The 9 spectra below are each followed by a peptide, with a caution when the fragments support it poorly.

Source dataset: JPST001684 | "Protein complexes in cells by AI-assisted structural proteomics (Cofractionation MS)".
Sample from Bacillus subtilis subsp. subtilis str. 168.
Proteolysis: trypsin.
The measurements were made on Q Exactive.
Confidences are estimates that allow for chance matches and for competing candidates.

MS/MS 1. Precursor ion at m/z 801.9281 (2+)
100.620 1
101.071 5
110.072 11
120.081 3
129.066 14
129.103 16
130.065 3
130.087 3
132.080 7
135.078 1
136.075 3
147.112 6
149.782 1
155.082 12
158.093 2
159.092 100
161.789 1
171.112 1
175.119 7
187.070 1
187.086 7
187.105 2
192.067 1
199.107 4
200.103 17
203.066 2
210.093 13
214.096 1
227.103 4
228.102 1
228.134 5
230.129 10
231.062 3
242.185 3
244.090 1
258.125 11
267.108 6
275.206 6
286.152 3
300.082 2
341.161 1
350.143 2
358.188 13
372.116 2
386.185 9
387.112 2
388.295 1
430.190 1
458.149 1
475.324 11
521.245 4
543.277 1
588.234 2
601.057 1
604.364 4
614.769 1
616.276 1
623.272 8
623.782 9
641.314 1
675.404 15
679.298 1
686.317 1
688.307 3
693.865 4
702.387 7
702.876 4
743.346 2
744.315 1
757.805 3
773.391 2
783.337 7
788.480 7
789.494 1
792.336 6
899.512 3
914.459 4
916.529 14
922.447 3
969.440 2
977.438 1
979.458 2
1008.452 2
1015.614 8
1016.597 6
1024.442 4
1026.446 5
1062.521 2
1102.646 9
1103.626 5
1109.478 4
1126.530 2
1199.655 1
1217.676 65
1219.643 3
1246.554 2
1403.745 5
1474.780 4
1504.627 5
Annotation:
159.092  W immonium
1217.676  y11
200.103  b3
129.103  y1-H2O
675.404  y6
129.066  b2
916.529  y8
358.188  a4
475.324  y4
258.125  int(AW)
230.129  int(AW-CO)
1102.646  y10
386.185  b4
1015.614  y9
702.387  y12^2+
788.480  y7
275.206  y2
147.112  y1
101.071  a2
1403.745  y12
228.134  int(VQ)
693.865  y12-NH3^2+
1474.780  y13
604.364  y5
899.512  y8-NH3
130.087  y1-NH3
242.185  int(LK)
588.234  b6
203.066  int(N[+0.9840]S)
430.190  int(N[+0.9840]SVQ)
1199.655  y11-H2O
388.295  y3
Best match: GAAWN[+0.9840]SVQIAESLKK
Assignment confidence: 98%

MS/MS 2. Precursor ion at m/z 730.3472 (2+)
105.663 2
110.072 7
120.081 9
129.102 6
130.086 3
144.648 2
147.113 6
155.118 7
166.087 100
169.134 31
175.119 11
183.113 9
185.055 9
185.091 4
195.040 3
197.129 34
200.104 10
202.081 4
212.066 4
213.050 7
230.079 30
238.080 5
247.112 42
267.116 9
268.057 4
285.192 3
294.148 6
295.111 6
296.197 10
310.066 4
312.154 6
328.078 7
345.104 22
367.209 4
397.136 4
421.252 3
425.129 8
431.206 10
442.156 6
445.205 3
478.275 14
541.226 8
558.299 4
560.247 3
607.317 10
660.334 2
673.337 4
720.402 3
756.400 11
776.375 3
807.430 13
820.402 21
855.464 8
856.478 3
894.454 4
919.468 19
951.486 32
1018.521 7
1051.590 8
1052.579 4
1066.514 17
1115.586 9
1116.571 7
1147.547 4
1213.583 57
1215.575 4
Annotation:
1213.583  y10-NH3
230.079  b2
345.104  b3
820.402  y6
919.468  y7
756.400  y6-CH4SO
431.206  y3
296.197  int(PVV)
1115.586  y9
120.081  F immonium
425.129  b4-NH3
541.226  b5
1051.590  y9-CH4SO
110.072  H immonium
213.050  b2-NH3
328.078  b3-NH3
294.148  y2
312.154  int(DPV)
129.102  y1-H2O
442.156  b4
147.113  y1
212.066  b2-H2O
673.337  y5
202.081  a2
558.299  y9^2+
367.209  y3-CH4SO
560.247  y4
130.086  y1-NH3
Best match: DNDPVVFLEHM[+15.9949]K
Assignment confidence: 75%

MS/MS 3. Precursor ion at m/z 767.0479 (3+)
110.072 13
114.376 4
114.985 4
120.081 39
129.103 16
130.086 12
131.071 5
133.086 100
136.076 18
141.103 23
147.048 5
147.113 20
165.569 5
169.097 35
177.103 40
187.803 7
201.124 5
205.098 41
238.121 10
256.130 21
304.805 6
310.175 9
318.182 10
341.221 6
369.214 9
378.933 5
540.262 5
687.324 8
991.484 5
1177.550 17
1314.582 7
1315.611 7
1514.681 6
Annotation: no assignments
Best match: unknown

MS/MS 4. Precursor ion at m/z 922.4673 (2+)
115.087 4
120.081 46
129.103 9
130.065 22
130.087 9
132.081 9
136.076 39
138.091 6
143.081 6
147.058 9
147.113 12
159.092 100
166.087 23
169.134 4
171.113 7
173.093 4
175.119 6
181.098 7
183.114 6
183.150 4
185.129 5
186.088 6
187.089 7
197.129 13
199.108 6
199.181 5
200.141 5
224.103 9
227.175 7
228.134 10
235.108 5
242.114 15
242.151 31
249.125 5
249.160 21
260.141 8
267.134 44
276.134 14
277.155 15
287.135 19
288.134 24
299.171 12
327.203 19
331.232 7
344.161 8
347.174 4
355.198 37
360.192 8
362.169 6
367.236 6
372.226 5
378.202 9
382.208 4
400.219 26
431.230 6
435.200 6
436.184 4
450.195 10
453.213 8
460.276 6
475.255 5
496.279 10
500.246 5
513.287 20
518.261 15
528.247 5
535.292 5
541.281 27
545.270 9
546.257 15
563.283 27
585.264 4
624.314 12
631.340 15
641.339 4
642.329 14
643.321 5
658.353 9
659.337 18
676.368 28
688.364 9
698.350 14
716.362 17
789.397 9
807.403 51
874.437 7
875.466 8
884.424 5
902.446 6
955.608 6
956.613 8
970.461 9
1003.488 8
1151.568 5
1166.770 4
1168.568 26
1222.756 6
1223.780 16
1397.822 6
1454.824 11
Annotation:
159.092  W immonium
807.403  y7
120.081  F immonium
267.134  y2
136.076  Y immonium
355.198  int(PSGL)
676.368  b6
563.283  b5
541.281  int(PSGLW)
1168.568  y10
400.219  int(TANI)
288.134  int(WT)
166.087  y1
249.160  a2
287.135  int(TAN)
659.337  b6-NH3
546.257  b5-NH3
277.155  b2
242.114  int(PSG)
642.329  int(PSGLWT)
299.171  int(ANI)
228.134  int(NI)
450.195  int(YTAN)
789.397  y7-H2O
224.103  int(PSG-H2O)
658.353  b6-H2O
378.202  b3
545.270  b5-H2O
970.461  y8
360.192  b3-H2O
453.213  y3
260.141  int(WT-CO)
344.161  int(PTY-H2O)
181.098  int(PT-H2O)
171.113  int(GL)
362.169  int(PTY)
199.108  int(PT)
431.230  b4-H2O
186.088  int(AN)
435.200  y3-H2O
475.255  int(IPTY)
200.141  int(NI-CO)
249.125  y2-H2O
173.093  int(TA)
Best match: LYTANIPTYPSGLWTF
Assignment confidence: 99%

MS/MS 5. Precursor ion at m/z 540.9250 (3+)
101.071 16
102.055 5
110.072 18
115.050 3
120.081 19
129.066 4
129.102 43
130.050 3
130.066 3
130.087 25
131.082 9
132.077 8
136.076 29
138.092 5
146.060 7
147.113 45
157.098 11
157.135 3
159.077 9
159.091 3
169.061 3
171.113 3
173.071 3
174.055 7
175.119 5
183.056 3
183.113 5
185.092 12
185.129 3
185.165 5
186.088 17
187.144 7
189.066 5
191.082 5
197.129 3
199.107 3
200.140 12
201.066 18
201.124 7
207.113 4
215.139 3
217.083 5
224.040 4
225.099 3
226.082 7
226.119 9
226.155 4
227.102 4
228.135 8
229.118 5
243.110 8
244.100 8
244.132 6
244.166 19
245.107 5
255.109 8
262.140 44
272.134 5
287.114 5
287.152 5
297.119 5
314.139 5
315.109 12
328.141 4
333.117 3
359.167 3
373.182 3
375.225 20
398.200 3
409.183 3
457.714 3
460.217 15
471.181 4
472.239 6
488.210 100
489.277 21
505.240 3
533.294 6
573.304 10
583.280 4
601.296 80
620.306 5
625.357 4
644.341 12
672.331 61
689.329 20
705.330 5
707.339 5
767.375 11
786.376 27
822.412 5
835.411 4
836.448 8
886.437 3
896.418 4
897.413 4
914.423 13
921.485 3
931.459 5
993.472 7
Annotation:
488.210  b4
601.296  b5
672.331  b6
147.113  y1
262.140  y2
129.102  y1-H2O
786.376  b7
130.087  y1-NH3
689.329  y5-H2O
375.225  y3
186.088  int(AN)
101.071  Q immonium
460.217  a4
914.423  b8
644.341  a6
200.140  int(NL-CO)
243.110  int(NQ)
228.135  int(NL)
255.109  b2-NH3
201.124  int(LD-CO)
472.239  y4-NH3
244.132  y2-H2O
272.134  b2
707.339  y5
217.083  int(SE)
229.118  int(LD)
102.055  E immonium
583.280  b5-H2O
471.181  b4-NH3
897.413  b8-NH3
896.418  b8-H2O
373.182  int(RSE)
359.167  b3
333.117  int(W[+31.9898]N)
886.437  a8
457.714  b8^2+
157.135  int(IA-CO)
159.091  W immonium
185.129  int(IA)
Best match: DRSEIANQW[+31.9898]NLDK
Assignment confidence: 90%

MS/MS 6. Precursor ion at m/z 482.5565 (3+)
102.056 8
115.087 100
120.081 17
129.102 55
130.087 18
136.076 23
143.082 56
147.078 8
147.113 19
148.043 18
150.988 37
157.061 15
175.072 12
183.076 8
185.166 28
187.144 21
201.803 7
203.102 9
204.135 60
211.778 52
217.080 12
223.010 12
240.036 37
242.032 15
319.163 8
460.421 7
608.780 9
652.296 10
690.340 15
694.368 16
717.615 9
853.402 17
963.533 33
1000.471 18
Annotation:
115.087  a2
204.135  y2
143.082  b2
129.102  y1-H2O
136.076  Y immonium
147.113  y1
130.087  y1-NH3
1000.471  y8
120.081  F immonium
853.402  y7
690.340  y6
157.061  int(SS-H2O)
175.072  int(SS)
652.296  y11^2+
608.780  y10^2+
319.163  y3
147.078  int(SS-CO)
102.056  E immonium
Best match: AASSEFYNKEDGK
Assignment confidence: 99%

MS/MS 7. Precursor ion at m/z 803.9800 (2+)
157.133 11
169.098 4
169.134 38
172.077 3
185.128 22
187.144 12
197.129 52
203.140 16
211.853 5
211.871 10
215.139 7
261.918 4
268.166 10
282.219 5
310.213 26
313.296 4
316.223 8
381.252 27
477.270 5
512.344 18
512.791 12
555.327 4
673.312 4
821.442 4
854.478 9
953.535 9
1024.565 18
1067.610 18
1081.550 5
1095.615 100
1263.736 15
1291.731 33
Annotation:
1095.615  b11
197.129  int(PV)
169.134  int(PV-CO)
1291.731  b13
381.252  int(APVL)
310.213  int(PVL)
185.128  b2
512.344  y5
1024.565  b10
203.140  y2
1263.736  a13
512.791  b10^2+
157.133  a2
268.166  int(APV)
854.478  b8
953.535  b9
316.223  y3
477.270  b9^2+
555.327  b5
169.098  int(AP)
Best match: AIVRDGEIVAAPVLAL
Assignment confidence: 99%

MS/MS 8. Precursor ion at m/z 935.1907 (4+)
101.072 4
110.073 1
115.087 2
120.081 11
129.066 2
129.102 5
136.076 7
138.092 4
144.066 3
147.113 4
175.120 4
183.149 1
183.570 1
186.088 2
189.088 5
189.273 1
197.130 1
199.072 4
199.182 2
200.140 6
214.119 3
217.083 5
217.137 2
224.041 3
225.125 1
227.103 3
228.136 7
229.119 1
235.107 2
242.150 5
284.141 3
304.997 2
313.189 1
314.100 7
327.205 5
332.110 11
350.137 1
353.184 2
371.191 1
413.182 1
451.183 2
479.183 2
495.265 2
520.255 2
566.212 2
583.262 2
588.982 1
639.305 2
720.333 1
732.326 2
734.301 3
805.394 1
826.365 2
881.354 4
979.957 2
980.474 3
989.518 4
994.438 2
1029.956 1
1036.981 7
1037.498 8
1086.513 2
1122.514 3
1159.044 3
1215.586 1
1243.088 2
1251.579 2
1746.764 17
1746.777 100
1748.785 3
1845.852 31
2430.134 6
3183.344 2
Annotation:
1746.777  y14
1845.852  y15
120.081  F immonium
332.110  b3
1036.981  y17^2+
314.100  b3-H2O
228.136  int(NI)
200.140  y2-H2O
2430.134  y21
217.083  b2
327.205  int(VNI)
189.088  a2
129.102  y1-H2O
242.150  int(LQ)
199.072  b2-H2O
101.072  Q immonium
989.518  y8
147.113  y1
881.354  b8
214.119  int(VN)
284.141  int(PW)
734.301  b7-H2O
1122.514  b10
353.184  int(ELQ-H2O)
732.326  y12^2+
566.212  b5
520.255  y4
451.183  a4
1086.513  y18^2+
186.088  int(AN)
994.438  b9
495.265  y8^2+
235.107  int(FS)
979.957  y16^2+
479.183  b4
1215.586  y21^2+
720.333  y6
229.119  int(VE)
413.182  int(PWE)
350.137  int(DFS)
197.130  int(VP)
371.191  int(ELQ)
313.189  int(QIA)
Best match: DTDFSSVELQIANGSVNIVPWEDDDIRAEC[+71.0371]QAK at M+2
Assignment confidence: 40%
Alternatives: DTDFSSVELQIAN[+0.9840]GSVNIVPWEDDDIRAEC[+71.0371]QAK at M+1 (prob. 35%); DTDFSSVELQIANGSVN[+0.9840]IVPWEDDDIRAEC[+71.0371]QAK at M+1 (prob. 15%)
Either deamidation, or the instrument picked a heavier isotope.

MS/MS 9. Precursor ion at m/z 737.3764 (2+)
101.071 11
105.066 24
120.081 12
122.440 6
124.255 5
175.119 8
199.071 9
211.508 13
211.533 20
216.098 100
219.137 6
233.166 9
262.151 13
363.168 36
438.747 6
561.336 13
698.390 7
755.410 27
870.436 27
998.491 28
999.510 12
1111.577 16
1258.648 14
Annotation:
216.098  b2
363.168  b3
998.491  y9
870.436  y8
755.410  y7
1111.577  y10
1258.648  y11
561.336  y5
262.151  y2
120.081  F immonium
101.071  Q immonium
199.071  b2-NH3
175.119  y1
698.390  y6
Best match: SQFLQN[+0.9840]GHSVLSR
Assignment confidence: 99%